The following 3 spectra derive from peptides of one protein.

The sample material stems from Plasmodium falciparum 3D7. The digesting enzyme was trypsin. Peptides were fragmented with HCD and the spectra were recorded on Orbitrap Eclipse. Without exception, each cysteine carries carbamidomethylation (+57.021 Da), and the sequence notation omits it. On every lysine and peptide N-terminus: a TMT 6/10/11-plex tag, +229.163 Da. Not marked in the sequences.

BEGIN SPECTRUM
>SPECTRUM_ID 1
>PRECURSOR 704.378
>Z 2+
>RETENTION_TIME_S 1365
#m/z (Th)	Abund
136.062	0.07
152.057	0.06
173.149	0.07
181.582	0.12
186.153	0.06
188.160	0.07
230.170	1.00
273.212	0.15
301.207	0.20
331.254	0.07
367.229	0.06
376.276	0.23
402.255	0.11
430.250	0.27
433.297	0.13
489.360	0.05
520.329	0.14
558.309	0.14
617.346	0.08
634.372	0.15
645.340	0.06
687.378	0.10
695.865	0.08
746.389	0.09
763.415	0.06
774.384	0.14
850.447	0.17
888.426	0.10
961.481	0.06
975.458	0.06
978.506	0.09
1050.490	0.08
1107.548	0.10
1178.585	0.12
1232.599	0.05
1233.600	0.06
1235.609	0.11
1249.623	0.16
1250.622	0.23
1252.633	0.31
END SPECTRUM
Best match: AEQSENSGK
Certainty: very high
Close rivals: nothing close
Fragment assignments: 230.17: whole tag; 273.21: a1; 301.21: b1; 376.28: y1; 402.26: a2; 430.25: b2; 433.30: y2; 520.33: y3; 558.31: b3; 617.35: y4-NH3; 634.37: y4; 645.34: b4; 695.87: parent-NH3++; 746.39: y5-NH3; 763.42: y5; 774.38: b5; 850.45: y6; 888.43: b6; 961.48: y7-NH3; 975.46: b7; 978.51: y7; 1107.55: y8

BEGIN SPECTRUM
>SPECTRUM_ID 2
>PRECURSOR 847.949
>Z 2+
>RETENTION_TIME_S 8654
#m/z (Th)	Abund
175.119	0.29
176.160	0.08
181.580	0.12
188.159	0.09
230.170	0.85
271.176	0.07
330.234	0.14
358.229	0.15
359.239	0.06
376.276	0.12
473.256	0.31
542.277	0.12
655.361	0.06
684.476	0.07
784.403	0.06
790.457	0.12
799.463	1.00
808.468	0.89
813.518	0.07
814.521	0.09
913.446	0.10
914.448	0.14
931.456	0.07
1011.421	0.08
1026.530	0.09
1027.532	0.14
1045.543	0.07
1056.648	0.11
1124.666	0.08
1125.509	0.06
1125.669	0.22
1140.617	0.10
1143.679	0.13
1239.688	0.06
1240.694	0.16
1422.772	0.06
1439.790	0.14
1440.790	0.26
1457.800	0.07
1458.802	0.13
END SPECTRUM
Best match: QDS(ph)LEELIVAIR
Certainty: very high
Close rivals: nothing close
Fragment assignments: 175.12: y1; 230.17: whole tag; 271.18: y2-NH3; 330.23: a1; 358.23: b1; 359.24: y3; 473.26: b2; 542.28: b3-H3PO4; 655.36: b4-H3PO4; 684.48: y6; 784.40: b5-H3PO4; 813.52: y7; 913.45: b6-H3PO4; 1011.42: b6; 1026.53: b7-H3PO4; 1124.67: y10-H3PO4; 1239.69: y11-H3PO4

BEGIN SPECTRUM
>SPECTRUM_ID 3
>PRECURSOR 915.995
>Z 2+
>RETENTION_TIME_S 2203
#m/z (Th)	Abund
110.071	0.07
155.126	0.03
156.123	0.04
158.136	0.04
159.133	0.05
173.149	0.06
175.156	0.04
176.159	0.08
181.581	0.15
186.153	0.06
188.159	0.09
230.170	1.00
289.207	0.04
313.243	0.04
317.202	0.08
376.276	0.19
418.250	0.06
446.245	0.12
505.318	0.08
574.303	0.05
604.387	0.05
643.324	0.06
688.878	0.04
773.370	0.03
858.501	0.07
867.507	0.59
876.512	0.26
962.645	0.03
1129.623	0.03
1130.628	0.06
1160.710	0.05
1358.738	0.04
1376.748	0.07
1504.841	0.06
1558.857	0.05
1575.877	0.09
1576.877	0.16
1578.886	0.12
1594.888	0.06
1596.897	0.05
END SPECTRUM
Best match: SEQS(ph)EKVEK
Certainty: very high
Close rivals: nothing close
Fragment assignments: 230.17: whole tag; 289.21: a1; 317.20: b1; 376.28: y1; 418.25: a2; 446.25: b2; 505.32: y2; 574.30: b3; 604.39: y3; 643.32: b4-H3PO4; 1129.62: b6-H3PO4

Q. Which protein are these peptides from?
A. DnaJ protein, putative (PF3D7_1473200, Q8IKA6).

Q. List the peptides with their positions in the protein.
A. SEQSEKVEK (100-108), AEQSENSGK (112-120), QDSLEELIVAIR (384-395).

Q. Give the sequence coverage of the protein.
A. 30 of 454 residues (7%).